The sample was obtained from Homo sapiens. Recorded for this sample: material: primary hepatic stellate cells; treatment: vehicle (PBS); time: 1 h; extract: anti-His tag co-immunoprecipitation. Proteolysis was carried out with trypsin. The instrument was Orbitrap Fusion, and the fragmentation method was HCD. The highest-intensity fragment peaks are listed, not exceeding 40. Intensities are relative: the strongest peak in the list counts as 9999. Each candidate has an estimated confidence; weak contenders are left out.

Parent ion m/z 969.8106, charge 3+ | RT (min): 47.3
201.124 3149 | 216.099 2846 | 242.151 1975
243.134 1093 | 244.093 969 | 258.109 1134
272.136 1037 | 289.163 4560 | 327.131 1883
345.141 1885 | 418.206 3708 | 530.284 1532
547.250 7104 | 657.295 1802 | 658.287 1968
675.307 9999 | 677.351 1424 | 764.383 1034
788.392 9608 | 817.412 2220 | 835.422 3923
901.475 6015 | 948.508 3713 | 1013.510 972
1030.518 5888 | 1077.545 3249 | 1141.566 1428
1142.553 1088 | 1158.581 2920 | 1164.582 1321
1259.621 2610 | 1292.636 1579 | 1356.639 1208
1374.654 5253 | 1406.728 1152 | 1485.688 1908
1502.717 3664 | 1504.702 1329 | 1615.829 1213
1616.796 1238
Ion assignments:
y2: 289.163
y3: 418.206
y4: 547.250
y5: 675.307
y6: 788.392
y7: 901.475
y8: 1030.518
y9: 1158.581
y10: 1259.621
y11: 1374.654
y12: 1502.717
b4: 530.284
b5: 677.351
b6: 764.383
b7: 835.422
b8: 948.508
b9: 1077.545
b10: 1164.582
b11: 1292.636
y2-NH3: 272.136
y5-H2O: 657.295
y5-NH3: 658.287
y11-H2O: 1356.639
y12-NH3: 1485.688
b7-H2O: 817.412
int. SQ: 216.099
int. QL: 242.151
int. LE: 243.134
int. QD: 244.093
int. QE: 258.109
int. ESQ-H2O: 327.131
int. ESQ: 345.141
Hits:
1. LTK(lac)DFSALESQLQDTQELLQEENR [0.70]
Precursor neutral mass: 2906.410 Da